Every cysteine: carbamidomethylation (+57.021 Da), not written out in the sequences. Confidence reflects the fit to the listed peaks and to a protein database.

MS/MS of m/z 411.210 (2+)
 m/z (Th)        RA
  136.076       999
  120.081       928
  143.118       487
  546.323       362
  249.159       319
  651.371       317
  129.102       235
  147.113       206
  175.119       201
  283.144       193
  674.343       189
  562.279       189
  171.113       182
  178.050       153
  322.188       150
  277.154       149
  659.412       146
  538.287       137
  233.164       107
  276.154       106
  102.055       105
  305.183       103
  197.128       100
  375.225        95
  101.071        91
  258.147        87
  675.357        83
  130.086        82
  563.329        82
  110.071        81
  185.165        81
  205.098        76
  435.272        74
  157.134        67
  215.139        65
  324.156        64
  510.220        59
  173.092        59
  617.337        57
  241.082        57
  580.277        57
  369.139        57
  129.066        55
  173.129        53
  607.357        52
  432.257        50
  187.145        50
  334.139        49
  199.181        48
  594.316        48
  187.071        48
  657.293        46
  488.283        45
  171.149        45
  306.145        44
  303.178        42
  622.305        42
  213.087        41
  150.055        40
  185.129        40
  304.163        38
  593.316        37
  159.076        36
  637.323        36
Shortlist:
1. FGEIEAR (95%)
Mods: none; Formula: C36H56N10O12; Monoisotopic mass: 820.4079 Da; Intensity explained: 20%; Bond coverage: 4 of 6; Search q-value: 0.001; Neutral mass: 820.405 Da; Order taken from the database: I4-A6
Peak annotations:
imm E 102.055
imm F 120.081
y1 175.119
b2 205.098
a3 306.145
b3 334.139
y4 488.283
y5 617.337
y6 674.343

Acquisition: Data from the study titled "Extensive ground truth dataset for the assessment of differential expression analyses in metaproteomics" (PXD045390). The enzyme used for digestion was trypsin. Tandem mass spectra were obtained on Orbitrap Exploris 480 by means of HCD fragmentation.